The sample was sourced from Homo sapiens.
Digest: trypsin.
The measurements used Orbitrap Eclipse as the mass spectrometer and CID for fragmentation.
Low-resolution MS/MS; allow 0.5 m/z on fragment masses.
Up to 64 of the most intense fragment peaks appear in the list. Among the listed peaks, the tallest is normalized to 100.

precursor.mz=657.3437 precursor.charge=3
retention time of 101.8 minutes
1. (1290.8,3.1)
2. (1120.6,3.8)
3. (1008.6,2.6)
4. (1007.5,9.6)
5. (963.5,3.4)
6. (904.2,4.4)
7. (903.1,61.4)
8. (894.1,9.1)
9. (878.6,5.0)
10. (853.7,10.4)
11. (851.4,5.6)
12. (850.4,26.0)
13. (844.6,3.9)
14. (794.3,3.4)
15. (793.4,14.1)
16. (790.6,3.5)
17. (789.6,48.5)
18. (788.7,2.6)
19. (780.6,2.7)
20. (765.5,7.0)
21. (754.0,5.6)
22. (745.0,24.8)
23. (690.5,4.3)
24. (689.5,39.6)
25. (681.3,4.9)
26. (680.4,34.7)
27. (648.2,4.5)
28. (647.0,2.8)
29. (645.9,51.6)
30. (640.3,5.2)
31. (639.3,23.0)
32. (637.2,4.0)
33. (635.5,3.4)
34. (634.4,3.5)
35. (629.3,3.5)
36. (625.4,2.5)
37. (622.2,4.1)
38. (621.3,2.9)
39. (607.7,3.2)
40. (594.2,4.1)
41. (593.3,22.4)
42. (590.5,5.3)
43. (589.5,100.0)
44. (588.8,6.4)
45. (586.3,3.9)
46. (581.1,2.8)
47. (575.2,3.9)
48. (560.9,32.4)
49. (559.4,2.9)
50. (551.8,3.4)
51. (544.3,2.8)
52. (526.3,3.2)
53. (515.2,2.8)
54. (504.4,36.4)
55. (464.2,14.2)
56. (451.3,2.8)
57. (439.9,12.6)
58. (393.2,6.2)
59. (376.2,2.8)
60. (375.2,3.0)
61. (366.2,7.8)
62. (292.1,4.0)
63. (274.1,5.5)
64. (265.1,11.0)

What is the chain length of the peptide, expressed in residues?
Number of residues: 15.

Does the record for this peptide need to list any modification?
Yes. Reportable: a TMTpro tag on the N-terminus and oxidation on M15.

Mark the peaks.
265.1: y2 | 393.2: y3 | 464.2: y4 | 593.3: y5 | 680.4: y6 | 793.4: y7 | 850.4: y8 | 963.5: y9 | 634.4: b3 | 765.5: b4 | 878.6: b5 | 439.9: b5²⁺ | 1007.5: b6 | 504.4: b6²⁺ | 1120.6: b7 | 560.9: b7²⁺ | 589.5: b8²⁺ | 1290.8: b9 | 645.9: b9²⁺ | 689.5: b10²⁺ | 754.0: b11²⁺ | 789.6: b12²⁺ | 853.7: b13²⁺ | 903.1: b14²⁺ | 375.2: y3-H2O | 575.2: y5-H2O | 745.0: b11-H2O²⁺ | 894.1: b14-H2O²⁺ | 594.2: y5 isotope | 681.3: y6 isotope | 794.3: y7 isotope | 851.4: y8 isotope | 1008.6: b6 isotope

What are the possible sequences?
[+304.2071]-SLEMLELGLSEAQVM[+15.9949]
Assignment confidence: confident, 99%
Also possible: none in contention

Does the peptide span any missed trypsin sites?
Count: 0.

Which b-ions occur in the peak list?
b3, b4, b5, b6, b7, b8, b9, b10, b11, b12, b13 and b14.